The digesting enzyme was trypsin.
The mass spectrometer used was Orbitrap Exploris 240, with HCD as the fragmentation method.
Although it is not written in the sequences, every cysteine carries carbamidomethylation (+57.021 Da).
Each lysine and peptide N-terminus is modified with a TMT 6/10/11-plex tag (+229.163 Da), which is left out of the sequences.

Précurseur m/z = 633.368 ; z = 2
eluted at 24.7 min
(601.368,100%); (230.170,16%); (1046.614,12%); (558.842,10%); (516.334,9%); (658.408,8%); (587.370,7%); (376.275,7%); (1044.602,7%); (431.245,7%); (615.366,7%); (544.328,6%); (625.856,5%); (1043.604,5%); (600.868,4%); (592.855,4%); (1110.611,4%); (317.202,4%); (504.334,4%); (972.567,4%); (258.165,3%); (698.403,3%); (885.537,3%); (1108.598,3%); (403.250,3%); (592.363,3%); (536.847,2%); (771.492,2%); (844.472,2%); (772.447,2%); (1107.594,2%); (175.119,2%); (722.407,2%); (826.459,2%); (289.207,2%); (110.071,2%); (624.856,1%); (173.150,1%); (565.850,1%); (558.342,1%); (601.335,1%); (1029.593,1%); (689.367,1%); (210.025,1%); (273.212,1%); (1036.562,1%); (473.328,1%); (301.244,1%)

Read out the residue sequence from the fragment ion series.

Precursor: m/z 633.368; charge: 2+; neutral mass: 1264.721 Da.

Starting from water plus a proton (19.018), the y series reads from the C-terminus:
y1 376.275: +357.257 = K(+229.16)
y2 504.334: +128.059 = Q
y4 722.407: +218.073 = a gap that may be A + M(+15.99), or M + S (this step gives no order)
Between the last y ion and the whole peptide (MH+): 543.32 = an open gap

b series read N-terminus first; origin at a proton (1.007):
b1 317.202: +316.195 = S with the terminal +229.16
b2 431.245: +114.043 = N
b3 544.328: +113.083 = L/I
b4 615.366: +71.038 = A
Last b ion to MH+ minus water: 632.35 = an open gap

From b 615.366, y 504.334 and the neutral mass: 147.04 = M(+15.99)

So the match is SNIAM[Oxidation]QK, and its mass works out to 1264.722 Da. Telling L from I takes more than these masses.

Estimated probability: 0.99
Peak identities:
* 376.275 = y1
* 504.334 = y2
* 722.407 = y4
* 317.202 = b1
* 431.245 = b2
* 544.328 = b3
* 615.366 = b4
* 658.408 = y4-64
* 771.492 = y5-64
* 885.537 = y6-64
* 698.403 = b5-64
* 826.459 = b6-64
* 289.207 = a1
* 403.250 = a2
* 516.334 = a3
* 587.370 = a4
* 601.368 = prec-64^2
* 624.856 = prec-17^2
* 230.170 = cleaved tag